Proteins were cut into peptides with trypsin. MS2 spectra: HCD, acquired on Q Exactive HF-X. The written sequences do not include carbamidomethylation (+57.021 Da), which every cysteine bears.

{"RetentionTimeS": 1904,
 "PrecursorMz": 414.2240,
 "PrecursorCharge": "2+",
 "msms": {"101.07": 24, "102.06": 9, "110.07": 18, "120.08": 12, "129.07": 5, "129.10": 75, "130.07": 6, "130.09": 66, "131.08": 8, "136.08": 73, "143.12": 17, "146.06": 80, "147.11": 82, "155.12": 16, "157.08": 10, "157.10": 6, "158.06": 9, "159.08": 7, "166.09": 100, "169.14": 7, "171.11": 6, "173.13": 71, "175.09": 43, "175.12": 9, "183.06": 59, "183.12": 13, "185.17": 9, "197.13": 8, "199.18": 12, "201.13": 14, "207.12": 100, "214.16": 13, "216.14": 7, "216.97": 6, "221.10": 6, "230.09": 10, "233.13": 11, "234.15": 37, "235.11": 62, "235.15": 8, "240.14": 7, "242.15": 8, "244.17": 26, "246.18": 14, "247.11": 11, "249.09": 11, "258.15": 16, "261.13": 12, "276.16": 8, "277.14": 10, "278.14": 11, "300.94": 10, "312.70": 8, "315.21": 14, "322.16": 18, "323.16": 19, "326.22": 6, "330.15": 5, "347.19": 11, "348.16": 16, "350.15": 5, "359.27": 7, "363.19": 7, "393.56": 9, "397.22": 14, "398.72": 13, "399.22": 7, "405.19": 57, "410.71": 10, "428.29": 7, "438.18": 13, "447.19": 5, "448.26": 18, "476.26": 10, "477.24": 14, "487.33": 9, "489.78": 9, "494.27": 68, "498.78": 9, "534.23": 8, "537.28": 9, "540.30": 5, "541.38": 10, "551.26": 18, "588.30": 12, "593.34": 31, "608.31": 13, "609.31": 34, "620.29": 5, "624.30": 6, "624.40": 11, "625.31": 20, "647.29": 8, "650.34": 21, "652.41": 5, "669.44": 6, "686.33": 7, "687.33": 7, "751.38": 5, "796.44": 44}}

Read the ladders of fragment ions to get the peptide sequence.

A neutral mass of 826.433 Da follows from the precursor at m/z 414.2240 with charge 2+.

y series, read from the C-terminus, starting from water plus a proton (19.018):
y1 147.11: +128.09 = K
y2 234.15: +87.04 = S
y3 397.22: +163.07 = Y
y4 494.27: +97.05 = P
y5 593.34: +99.07 = V
Between the last y ion and the whole peptide (MH+): 234.10 = possibly A + Y, or F + S, or H + P

These steps get as far as [234.10 Da]VPYSK, leaving the gaps open.

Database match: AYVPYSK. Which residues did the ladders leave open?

AY accounts for the 234.10 gap (calc. 234.100).
Total: 826.423 Da calculated, 826.433 Da from the precursor.

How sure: 0.98
Peak identities:
  207.12 a2
  147.11 y1
  129.10 y1-18
  136.08 imm Y
  494.27 y4
  130.09 y1-17
  235.11 b2
  234.15 y2
  593.34 y5
  348.16 int PYS
  397.22 y3
  476.26 y4-18
  216.14 y2-18
  330.15 int PYS-18
Likely co-fragmented peptide: ASQLIAPK (2+), giving b2 159.08, y2 244.17, y3 315.21, y4 428.29, y5 541.38, y6 669.44